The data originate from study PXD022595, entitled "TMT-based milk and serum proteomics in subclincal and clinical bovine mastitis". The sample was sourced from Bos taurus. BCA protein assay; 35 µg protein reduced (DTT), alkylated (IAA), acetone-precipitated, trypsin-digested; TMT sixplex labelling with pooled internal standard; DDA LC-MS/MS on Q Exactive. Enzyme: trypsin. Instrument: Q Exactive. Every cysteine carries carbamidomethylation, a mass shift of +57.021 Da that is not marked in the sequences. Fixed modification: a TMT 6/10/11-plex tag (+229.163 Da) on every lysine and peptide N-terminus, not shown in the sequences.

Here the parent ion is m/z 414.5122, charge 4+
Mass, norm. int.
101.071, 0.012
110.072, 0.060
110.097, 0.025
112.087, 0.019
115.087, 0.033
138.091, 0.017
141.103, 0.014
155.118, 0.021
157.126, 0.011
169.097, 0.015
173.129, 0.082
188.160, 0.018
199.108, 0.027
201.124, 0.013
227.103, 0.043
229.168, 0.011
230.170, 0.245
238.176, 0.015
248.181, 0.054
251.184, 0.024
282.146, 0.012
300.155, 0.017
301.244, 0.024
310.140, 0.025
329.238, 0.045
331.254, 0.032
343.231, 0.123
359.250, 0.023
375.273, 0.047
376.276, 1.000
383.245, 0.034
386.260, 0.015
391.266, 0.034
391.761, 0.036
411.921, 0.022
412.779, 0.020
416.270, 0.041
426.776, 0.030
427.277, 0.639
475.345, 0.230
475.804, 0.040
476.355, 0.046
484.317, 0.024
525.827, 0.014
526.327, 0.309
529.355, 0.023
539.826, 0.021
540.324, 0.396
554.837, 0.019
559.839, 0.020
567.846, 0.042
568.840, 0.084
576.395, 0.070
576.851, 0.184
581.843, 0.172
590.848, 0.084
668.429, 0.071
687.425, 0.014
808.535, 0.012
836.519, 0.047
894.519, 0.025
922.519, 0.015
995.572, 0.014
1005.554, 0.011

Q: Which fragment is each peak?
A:
| m/z | ion |
|---|---|
| 112.087 | R-NH3 immonium |
| 141.103 | int(PA-CO) |
| 169.097 | int(PA) |
| 173.129 | int(SI-CO) |
| 199.108 | int(PE-CO) |
| 201.124 | int(SI) |
| 227.103 | int(PE) |
| 230.170 | tag ion |
| 238.176 | y2++ |
| 301.244 | a1+ |
| 329.238 | b1+ |
| 343.231 | b4++ |
| 359.250 | y1-NH3+ |
| 376.276 | y1+ |
| 383.245 | b5-NH3++ |
| 391.761 | b5++ |
| 416.270 | b2+ |
| 427.277 | b6++ |
| 475.345 | y2+ |
| 475.804 | b7++ |
| 529.355 | b3+ |
| 540.324 | b8++ |
| 554.837 | y8-H2O++ |
| 576.395 | y3+ |
| 581.843 | b9-H2O++ |
| 590.848 | b9++ |
| 668.429 | b4-NH3+ |
| 687.425 | y4-H2O+ |
| 836.519 | b6-NH3+ |

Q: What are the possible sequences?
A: VSIRPAPETVK
Probability correct: 99%
Other contenders: n/a

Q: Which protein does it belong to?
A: Complement C3 (C3, Q2UVX4), residues 1364 to 1374.